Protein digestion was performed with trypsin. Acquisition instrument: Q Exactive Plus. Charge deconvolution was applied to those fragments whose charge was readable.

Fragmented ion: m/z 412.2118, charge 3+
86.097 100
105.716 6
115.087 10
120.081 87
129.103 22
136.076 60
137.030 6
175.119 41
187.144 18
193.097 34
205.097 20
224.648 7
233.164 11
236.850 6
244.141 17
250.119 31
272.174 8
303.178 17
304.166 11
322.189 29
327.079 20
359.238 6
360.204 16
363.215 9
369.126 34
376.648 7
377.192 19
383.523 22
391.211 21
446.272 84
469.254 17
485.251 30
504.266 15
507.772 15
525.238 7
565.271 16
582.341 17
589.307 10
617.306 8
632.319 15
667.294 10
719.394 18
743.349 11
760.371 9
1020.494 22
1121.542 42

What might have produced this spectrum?
ITGDEHLFFR
Estimated confidence: secure

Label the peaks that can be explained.
175.119 = y1 +R | 322.189 = y2 +F | 469.254 = y3 +F | 582.341 = y4 +L | 719.394 = y5 +H | 360.204 = y5^2+ | 1020.494 = y8 +GDE | 1121.542 = y9 +T | 187.144 = a2 | 86.097 = immonium L/I | 120.081 = immonium F

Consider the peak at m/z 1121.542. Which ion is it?
m/z 1121.542 is assigned as y9, that is, the last 9 residues (TGDEHLFFR), charge 1+.

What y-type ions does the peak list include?
y1, y2, y3, y4, y5, y8 and y9.

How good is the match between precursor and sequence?
The calculated m/z comes out at 412.2120, for an error of -0.5 ppm.